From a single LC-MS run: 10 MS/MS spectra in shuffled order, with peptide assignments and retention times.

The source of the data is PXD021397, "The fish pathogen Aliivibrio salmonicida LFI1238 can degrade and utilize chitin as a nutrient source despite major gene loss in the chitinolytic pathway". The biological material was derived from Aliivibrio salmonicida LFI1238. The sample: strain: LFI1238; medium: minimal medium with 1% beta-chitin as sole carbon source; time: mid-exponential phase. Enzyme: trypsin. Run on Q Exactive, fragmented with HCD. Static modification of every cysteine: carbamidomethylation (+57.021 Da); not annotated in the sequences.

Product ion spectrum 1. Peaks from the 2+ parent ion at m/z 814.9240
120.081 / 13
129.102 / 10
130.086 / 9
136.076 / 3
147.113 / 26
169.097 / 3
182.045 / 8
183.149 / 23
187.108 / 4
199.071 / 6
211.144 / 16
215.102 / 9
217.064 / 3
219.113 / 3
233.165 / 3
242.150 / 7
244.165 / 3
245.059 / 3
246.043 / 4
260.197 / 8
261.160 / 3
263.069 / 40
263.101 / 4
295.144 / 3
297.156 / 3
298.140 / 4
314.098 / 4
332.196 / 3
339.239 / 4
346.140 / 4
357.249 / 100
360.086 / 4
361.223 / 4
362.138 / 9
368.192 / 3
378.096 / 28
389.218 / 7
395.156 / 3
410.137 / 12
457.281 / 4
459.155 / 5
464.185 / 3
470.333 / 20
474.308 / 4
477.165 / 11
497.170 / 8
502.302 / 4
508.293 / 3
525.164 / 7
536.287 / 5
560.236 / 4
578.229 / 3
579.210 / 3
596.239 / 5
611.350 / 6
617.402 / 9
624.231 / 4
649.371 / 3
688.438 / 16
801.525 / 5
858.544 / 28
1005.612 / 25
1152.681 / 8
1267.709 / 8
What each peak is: 147.113: y1 | 260.197: y2 | 357.249: y3 | 470.333: y4 | 617.402: y5 | 688.438: y6 | 801.525: y7 | 858.544: y8 | 1005.612: y9 | 1152.681: y10 | 1267.709: y11 | 215.102: b2 | 362.138: b3 | 477.165: b4 | 624.231: b5 | 129.102: y1-H2O | 130.086: y1-NH3 | 339.239: y3-H2O | 298.140: b3-CH4SO | 459.155: b4-H2O | 560.236: b5-CH4SO | 187.108: a2 | 596.239: a5 | 183.149: int(LP-CO) | 211.144: int(LP) | 219.113: int(AF) | 233.165: int(FL-CO) | 242.150: int(GLA) | 261.160: int(FL) | 263.069: int(DM[Oxidation]) | 263.101: int(DF) | 295.144: int(FF) | 332.196: int(LAF) | 378.096: int(DM[Oxidation]D) | 389.218: int(FGLA) | 410.137: int(M[Oxidation]DF) | 525.164: int(DM[Oxidation]DF) | 120.081: Imm-F
Plausible peptides:
1) VDM[Oxidation]DFFGLAFLPIK (prob. 0.99)
Retention time: 68.8 min

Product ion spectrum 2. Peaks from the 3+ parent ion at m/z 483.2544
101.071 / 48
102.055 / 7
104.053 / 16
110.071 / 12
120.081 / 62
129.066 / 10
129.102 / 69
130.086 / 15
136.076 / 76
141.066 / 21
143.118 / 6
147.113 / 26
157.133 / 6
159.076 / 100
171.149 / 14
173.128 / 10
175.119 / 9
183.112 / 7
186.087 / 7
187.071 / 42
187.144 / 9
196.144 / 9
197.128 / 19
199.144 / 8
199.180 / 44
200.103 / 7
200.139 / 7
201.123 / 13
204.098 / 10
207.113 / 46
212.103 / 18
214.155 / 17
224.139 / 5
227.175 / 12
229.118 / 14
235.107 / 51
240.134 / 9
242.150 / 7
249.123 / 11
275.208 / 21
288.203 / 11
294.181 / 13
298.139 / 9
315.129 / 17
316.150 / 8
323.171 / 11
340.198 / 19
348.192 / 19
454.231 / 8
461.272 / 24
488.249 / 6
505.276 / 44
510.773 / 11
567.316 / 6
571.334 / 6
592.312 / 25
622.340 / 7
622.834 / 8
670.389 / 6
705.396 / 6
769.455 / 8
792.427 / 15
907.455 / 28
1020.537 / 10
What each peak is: 147.113: y1 | 275.208: y2 | 461.272: y4 | 592.312: y5 | 705.396: y6 | 792.427: y7 | 907.455: y8 | 454.231: y8²⁺ | 1020.537: y9 | 510.773: y9²⁺ | 567.316: y10²⁺ | 187.071: b2 | 315.129: b3 | 129.102: y1-H2O | 130.086: y1-NH3 | 622.340: y11-H2O²⁺ | 622.834: y11-NH3²⁺ | 159.076: a2 | 298.139: int(IDS-H2O) | 316.150: int(IDS) | 101.071: Imm-Q | 102.055: Imm-E | 104.053: Imm-M
Plausible peptides:
1) DAQIIDSLMGEKK (prob. 0.99)
Retention time: 35.0 min

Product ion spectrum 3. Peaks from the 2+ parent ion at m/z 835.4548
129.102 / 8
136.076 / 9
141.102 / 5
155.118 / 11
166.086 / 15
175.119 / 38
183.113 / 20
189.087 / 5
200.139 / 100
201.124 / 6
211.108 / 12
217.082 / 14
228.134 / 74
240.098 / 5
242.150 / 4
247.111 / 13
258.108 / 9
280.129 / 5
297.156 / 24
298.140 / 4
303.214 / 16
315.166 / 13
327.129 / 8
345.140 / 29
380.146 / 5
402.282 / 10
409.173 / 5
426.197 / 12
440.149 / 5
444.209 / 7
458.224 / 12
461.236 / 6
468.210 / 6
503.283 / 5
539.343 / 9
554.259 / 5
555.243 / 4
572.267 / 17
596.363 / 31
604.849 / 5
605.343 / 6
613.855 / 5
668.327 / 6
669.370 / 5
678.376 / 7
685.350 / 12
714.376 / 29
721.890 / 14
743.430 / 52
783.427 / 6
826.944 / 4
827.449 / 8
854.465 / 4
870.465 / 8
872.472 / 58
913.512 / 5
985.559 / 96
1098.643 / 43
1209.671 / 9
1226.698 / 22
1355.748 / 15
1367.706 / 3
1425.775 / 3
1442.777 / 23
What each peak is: 175.119: y1 | 303.214: y2 | 402.282: y3 | 539.343: y4 | 596.363: y5 | 743.430: y6 | 872.472: y7 | 985.559: y8 | 1098.643: y9 | 1226.698: y10 | 613.855: y10²⁺ | 1355.748: y11 | 678.376: y11²⁺ | 1442.777: y12 | 721.890: y12²⁺ | 228.134: b2 | 315.166: b3 | 444.209: b4 | 572.267: b5 | 685.350: b6 | 1367.706: b12 | 854.465: y7-H2O | 1209.671: y10-NH3 | 604.849: y10-H2O²⁺ | 605.343: y10-NH3²⁺ | 669.370: y11-H2O²⁺ | 211.108: b2-NH3 | 297.156: b3-H2O | 298.140: b3-NH3 | 426.197: b4-H2O | 554.259: b5-H2O | 555.243: b5-NH3 | 668.327: b6-NH3 | 200.139: a2 | 826.944: precursor-NH3²⁺ | 183.113: int(LS-H2O) | 189.087: int(SE-CO) | 201.124: int(LS) | 217.082: int(SE) | 240.098: int(EQ-H2O) | 242.150: int(QI) | 258.108: int(EQ) | 327.129: int(SEQ-H2O) | 345.140: int(SEQ) | 458.224: int(LSEQ) | 503.283: int(IIEF) | 827.449: precursor-NH3²⁺ iso1
Plausible peptides:
1) NLSEQIIEFGHVKR (prob. 0.99)
Retention time: 27.5 min

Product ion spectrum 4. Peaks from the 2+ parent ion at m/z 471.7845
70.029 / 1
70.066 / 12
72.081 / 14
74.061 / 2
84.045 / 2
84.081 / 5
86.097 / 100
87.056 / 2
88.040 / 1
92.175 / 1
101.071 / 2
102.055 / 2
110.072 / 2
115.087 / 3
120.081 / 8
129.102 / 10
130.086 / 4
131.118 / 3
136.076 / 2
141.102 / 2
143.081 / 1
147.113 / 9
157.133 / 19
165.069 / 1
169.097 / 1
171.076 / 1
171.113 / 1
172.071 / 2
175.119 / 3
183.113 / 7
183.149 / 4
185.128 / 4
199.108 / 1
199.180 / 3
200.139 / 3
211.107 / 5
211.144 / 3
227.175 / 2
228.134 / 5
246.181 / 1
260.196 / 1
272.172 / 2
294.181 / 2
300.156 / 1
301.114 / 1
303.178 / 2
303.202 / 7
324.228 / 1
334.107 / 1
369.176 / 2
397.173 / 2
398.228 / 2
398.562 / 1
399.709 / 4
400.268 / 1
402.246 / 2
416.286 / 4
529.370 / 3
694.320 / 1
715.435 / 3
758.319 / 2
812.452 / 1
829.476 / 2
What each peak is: 147.113: y1 | 246.181: y2 | 303.202: y3 | 416.286: y4 | 529.370: y5 | 715.435: y7 | 829.476: y8 | 228.134: b2 | 129.102: y1-H2O | 130.086: y1-NH3 | 812.452: y8-NH3 | 211.107: b2-NH3 | 397.173: b4-NH3 | 200.139: a2 | 171.113: int(IG) | 172.071: int(NG) | 199.180: int(II-CO) | 227.175: int(II) | 300.156: int(GEI) | 301.114: int(NGE) | 72.081: Imm-V | 84.045: Imm-E-H2O | 84.081: Imm-K-NH3 | 86.097: Imm-L/I | 87.056: Imm-N | 102.055: Imm-E
Plausible peptides:
1) LNGEIIGVK (prob. 0.99)
Retention time: 23.5 min

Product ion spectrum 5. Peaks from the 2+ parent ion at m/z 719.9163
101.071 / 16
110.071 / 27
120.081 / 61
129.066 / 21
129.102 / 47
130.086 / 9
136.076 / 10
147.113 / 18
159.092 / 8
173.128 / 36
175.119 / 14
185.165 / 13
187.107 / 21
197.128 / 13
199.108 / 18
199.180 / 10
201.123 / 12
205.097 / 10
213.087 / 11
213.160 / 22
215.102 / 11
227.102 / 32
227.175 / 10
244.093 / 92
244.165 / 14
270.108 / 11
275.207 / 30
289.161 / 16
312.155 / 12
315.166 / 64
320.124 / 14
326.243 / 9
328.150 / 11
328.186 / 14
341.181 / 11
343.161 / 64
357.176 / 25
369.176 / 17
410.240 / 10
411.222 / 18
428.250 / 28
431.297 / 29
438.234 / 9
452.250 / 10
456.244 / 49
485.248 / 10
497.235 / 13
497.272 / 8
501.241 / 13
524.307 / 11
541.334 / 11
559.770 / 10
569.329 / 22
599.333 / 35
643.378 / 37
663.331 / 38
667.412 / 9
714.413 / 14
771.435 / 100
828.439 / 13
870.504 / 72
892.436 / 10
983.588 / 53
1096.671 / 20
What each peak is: 147.113: y1 | 275.207: y2 | 431.297: y4 | 643.378: y6 | 714.413: y7 | 771.435: y8 | 870.504: y9 | 983.588: y10 | 1096.671: y11 | 129.066: b2 | 244.093: b3 | 343.161: b4 | 456.244: b5 | 569.329: b6 | 129.102: y1-H2O | 130.086: y1-NH3 | 438.234: b5-H2O | 101.071: a2 | 315.166: a4 | 428.250: a5 | 541.334: a6 | 185.165: int(VL-CO) | 187.107: int(DV-CO) | 199.180: int(LL-CO) | 213.087: int(PD) | 213.160: int(VL) | 215.102: int(DV) | 227.175: int(LL) | 270.108: int(PDG) | 326.243: int(VLL) | 328.186: int(DVL) | 369.176: int(PDGV) | 497.272: int(PDGVK)
Plausible peptides:
1) GADVLLVGAPDGVKK (prob. 0.99)
Retention time: 25.8 min

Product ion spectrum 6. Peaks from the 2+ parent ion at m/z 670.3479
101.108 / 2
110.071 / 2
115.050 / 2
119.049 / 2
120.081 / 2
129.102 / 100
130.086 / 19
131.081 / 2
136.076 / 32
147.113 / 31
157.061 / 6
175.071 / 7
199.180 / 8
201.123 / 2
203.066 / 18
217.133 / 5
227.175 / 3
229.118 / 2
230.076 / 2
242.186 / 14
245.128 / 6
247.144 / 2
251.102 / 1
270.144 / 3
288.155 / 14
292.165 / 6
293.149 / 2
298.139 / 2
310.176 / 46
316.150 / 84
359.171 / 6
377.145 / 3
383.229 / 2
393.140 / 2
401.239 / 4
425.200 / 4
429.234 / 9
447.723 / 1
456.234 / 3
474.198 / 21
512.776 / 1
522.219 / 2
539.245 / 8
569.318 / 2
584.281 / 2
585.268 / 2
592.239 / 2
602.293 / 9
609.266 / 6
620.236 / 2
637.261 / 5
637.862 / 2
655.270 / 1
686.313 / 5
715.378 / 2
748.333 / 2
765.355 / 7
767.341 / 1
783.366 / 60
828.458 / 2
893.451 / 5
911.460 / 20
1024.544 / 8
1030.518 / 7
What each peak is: 147.113: y1 | 310.176: y2 | 425.200: y3 | 539.245: y4 | 686.313: y5 | 783.366: y6 | 911.460: y7 | 456.234: y7²⁺ | 1024.544: y8 | 512.776: y8²⁺ | 569.318: y9²⁺ | 203.066: b2 | 316.150: b3 | 429.234: b4 | 1030.518: b9 | 129.102: y1-H2O | 130.086: y1-NH3 | 292.165: y2-H2O | 293.149: y2-NH3 | 522.219: y4-NH3 | 765.355: y6-H2O | 893.451: y7-H2O | 447.723: y7-NH3²⁺ | 298.139: b3-H2O | 175.071: a2 | 288.155: a3 | 401.239: a4 | 199.180: int(II-CO) | 201.123: int(DI-CO) | 217.133: int(PF-CO) | 227.175: int(II) | 229.118: int(DI) | 230.076: int(ND) | 242.186: int(IK) | 245.128: int(PF) | 359.171: int(PFN) | 377.145: int(FND) | 393.140: int(NDY) | 474.198: int(PFND) | 637.261: int(PFNDY) | 101.108: Imm-K | 120.081: Imm-F | 136.076: Imm-Y
Plausible peptides:
1) SDIIKPFNDYK (prob. 0.99)
Retention time: 24.5 min

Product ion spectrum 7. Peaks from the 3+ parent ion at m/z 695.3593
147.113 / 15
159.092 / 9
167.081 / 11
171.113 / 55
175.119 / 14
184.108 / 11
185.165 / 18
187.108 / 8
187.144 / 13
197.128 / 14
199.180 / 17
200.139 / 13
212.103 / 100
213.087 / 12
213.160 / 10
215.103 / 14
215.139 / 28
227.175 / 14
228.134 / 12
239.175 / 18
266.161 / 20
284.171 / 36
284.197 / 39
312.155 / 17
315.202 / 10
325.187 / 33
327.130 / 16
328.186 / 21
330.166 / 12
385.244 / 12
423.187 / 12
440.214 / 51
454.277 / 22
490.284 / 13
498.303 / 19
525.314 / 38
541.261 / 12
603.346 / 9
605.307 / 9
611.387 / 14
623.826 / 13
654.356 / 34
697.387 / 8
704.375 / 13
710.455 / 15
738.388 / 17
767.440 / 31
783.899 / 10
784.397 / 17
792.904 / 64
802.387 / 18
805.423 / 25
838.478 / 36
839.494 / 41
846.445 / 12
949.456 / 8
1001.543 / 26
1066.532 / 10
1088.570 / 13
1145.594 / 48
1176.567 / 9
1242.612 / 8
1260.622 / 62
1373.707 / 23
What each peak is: 147.113: y1 | 284.171: y2 | 454.277: y4 | 525.314: y5 | 654.356: y6 | 767.440: y7 | 838.478: y8 | 1001.543: y9 | 1088.570: y10 | 1145.594: y11 | 1260.622: y12 | 1373.707: y13 | 792.904: y15²⁺ | 171.113: b2 | 284.197: b3 | 385.244: b4 | 266.161: y2-H2O | 1242.612: y12-H2O | 783.899: y15-H2O²⁺ | 784.397: y15-NH3²⁺ | 184.108: int(PN-CO) | 187.144: int(IT-CO) | 197.128: int(IT-H2O) | 199.180: int(LI-CO) | 200.139: int(NL-CO) | 212.103: int(PN) | 213.087: int(DP) | 215.139: int(IT) | 227.175: int(LI) | 228.134: int(NL) | 312.155: int(ITD-H2O) | 325.187: int(PNL) | 327.130: int(DPN) | 330.166: int(ITD) | 440.214: int(DPNL)
Plausible peptides:
1) GLITDPNLDGSYALEAGLHK (prob. 0.99)
Retention time: 40.3 min

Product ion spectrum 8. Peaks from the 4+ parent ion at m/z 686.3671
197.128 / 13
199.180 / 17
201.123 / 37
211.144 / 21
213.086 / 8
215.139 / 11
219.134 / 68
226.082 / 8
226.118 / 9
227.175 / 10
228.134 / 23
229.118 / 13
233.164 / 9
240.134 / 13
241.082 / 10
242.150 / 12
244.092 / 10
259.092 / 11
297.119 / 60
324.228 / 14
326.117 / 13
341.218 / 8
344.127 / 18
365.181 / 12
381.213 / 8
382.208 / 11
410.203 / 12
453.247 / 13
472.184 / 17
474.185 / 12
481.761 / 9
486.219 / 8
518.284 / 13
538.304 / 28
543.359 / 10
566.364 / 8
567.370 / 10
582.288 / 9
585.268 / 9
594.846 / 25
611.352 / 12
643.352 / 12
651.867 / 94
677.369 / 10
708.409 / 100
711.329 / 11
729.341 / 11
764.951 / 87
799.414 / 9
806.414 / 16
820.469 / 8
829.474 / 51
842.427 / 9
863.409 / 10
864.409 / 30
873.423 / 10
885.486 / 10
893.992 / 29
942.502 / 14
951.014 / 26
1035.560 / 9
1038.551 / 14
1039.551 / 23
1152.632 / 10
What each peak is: 677.369: y5 | 806.414: y6 | 481.761: y7²⁺ | 538.304: y8²⁺ | 594.846: y9²⁺ | 651.867: y10²⁺ | 708.409: y11²⁺ | 764.951: y12²⁺ | 829.474: y13²⁺ | 893.992: y14²⁺ | 951.014: y15²⁺ | 729.341: b6 | 842.427: b7 | 643.352: y10-NH3²⁺ | 820.469: y13-H2O²⁺ | 885.486: y14-NH3²⁺ | 942.502: y15-NH3²⁺ | 240.134: b2-H2O | 453.247: b4-H2O | 582.288: b5-H2O | 711.329: b6-H2O | 199.180: int(LL-CO) | 201.123: int(VE-CO) | 226.082: int(NE-H2O) | 227.175: int(LL) | 228.134: int(LN) | 229.118: int(VE) | 241.082: int(EE-H2O) | 244.092: int(NE) | 259.092: int(EE) | 341.218: int(LLN) | 486.219: int(EELN)
Plausible peptides:
1) EKNVEELNEELLNLLREQFNLR (prob. 0.99)
Retention time: 61.3 min

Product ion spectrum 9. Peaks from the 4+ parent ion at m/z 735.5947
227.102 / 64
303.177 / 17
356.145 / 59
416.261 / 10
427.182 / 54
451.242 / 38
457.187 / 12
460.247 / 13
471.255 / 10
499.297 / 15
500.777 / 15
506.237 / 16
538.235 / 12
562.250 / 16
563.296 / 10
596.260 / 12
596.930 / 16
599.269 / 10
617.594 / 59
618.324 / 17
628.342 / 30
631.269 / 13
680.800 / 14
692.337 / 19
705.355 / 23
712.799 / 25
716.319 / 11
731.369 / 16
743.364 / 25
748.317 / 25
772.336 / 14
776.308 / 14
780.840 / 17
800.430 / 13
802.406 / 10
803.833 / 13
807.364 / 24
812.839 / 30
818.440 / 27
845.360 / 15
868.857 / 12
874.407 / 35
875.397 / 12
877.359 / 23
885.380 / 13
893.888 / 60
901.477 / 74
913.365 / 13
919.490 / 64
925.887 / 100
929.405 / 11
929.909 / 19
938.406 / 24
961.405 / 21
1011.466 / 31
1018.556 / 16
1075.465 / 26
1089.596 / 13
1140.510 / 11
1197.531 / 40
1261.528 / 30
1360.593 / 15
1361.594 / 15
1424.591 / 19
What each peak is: 303.177: y2 | 416.261: y3 | 563.296: y4 | 692.337: y5 | 807.364: y6 | 938.406: y7 | 1075.465: y8 | 538.235: y8²⁺ | 1261.528: y10 | 631.269: y10²⁺ | 1424.591: y11 | 712.799: y11²⁺ | 748.317: y12²⁺ | 812.839: y13²⁺ | 877.359: y14²⁺ | 925.887: y15²⁺ | 617.594: y15³⁺ | 961.405: y16²⁺ | 471.255: b5 | 618.324: b6 | 705.355: b7 | 818.440: b8 | 919.490: b9 | 460.247: b9²⁺ | 1018.556: b10 | 1089.596: b11 | 499.297: y4-CH4SO | 628.342: y5-CH4SO | 743.364: y6-CH4SO | 874.407: y7-CH4SO | 1011.466: y8-CH4SO | 506.237: y8-CH4SO²⁺ | 1140.510: y9-CH4SO | 1197.531: y10-CH4SO | 599.269: y10-CH4SO²⁺ | 1360.593: y11-CH4SO | 680.800: y11-CH4SO²⁺ | 716.319: y12-CH4SO²⁺ | 780.840: y13-CH4SO²⁺ | 803.833: y13-H2O²⁺ | 845.360: y14-CH4SO²⁺ | 893.888: y15-CH4SO²⁺ | 929.405: y16-CH4SO²⁺ | 800.430: b8-H2O | 901.477: b9-H2O | 451.242: b9-H2O²⁺ | 500.777: b10-H2O²⁺ | 227.102: int(PE) | 356.145: int(PEE) | 427.182: int(APEE) | 929.909: y16-CH4SO²⁺ iso1 | 1361.594: y11-CH4SO iso1
Plausible peptides:
1) VAGDKFSITVAPEEAYGEHMDEM[Oxidation]IQR (prob. 0.99)
Retention time: 33.8 min

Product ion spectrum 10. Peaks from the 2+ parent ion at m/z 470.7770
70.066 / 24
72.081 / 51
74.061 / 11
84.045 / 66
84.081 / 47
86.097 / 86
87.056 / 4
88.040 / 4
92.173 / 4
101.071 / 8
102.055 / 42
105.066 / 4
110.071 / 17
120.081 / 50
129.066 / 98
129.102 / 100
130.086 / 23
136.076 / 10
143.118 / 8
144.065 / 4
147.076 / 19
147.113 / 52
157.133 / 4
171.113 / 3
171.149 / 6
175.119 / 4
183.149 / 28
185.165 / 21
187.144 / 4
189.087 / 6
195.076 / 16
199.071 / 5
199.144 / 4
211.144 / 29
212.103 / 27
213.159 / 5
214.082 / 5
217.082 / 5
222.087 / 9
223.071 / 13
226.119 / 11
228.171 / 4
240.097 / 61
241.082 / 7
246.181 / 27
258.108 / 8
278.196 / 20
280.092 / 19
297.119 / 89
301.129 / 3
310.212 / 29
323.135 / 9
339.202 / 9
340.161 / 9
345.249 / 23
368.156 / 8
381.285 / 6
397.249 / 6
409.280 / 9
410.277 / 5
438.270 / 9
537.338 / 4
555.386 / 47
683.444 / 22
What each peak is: 147.113: y1 | 246.181: y2 | 345.249: y3 | 555.386: y5 | 278.196: y5²⁺ | 683.444: y7 | 258.108: b2 | 129.102: y1-H2O | 130.086: y1-NH3 | 228.171: y2-H2O | 240.097: b2-H2O | 241.082: b2-NH3 | 297.119: b3-H2O | 368.156: b4-H2O | 102.055: a1 | 129.066: int(GA) | 171.149: int(VV-CO) | 183.149: int(PI-CO) | 185.165: int(IV-CO) | 199.144: int(VV) | 211.144: int(PI) | 213.159: int(IV) | 226.119: int(GAP) | 310.212: int(PIV) | 339.202: int(GAPI) | 409.280: int(PIVV) | 70.066: Imm-P | 72.081: Imm-V | 84.045: Imm-E-H2O | 84.081: Imm-K-NH3 | 86.097: Imm-L/I | 101.071: Imm-Q
Plausible peptides:
1) EQGAPIVVK (prob. 0.99)
Retention time: 17.4 min